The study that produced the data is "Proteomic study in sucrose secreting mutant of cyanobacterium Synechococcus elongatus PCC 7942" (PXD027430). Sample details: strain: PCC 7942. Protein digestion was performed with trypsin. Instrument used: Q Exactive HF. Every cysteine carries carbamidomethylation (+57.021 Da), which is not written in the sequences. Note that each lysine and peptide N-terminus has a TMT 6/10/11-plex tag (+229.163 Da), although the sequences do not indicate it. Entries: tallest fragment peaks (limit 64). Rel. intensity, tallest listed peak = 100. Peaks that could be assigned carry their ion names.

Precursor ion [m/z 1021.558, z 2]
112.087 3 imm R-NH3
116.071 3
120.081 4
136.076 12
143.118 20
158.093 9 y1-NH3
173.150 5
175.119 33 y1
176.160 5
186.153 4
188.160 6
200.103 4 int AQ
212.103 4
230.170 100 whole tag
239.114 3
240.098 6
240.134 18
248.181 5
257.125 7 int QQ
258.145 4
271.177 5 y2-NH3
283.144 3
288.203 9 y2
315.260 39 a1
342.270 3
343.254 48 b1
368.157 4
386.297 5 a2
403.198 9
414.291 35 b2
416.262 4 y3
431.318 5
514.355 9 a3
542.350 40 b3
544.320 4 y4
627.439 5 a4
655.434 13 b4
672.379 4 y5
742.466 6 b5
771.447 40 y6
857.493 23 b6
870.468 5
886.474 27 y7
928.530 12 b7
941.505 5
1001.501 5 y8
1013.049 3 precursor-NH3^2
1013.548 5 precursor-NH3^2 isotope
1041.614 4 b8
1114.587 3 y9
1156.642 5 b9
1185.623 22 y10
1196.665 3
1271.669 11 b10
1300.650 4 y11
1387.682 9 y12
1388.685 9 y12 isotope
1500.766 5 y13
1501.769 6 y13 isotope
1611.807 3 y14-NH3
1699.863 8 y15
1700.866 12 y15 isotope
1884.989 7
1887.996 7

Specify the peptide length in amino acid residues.
Residue count: 16.

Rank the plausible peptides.
IAQLSDAIDDVQQQLR, 0.99

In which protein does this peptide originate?
Gas vesicle protein (Synpcc7942_1253, Q31NT6), residues 66 to 81.

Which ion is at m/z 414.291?
The identity of the m/z 414.291 peak is b2: the first 2 residues (IA), charge 1+.

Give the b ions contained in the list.
b1, b2, b3, b4, b5, b6, b7, b8, b9 and b10.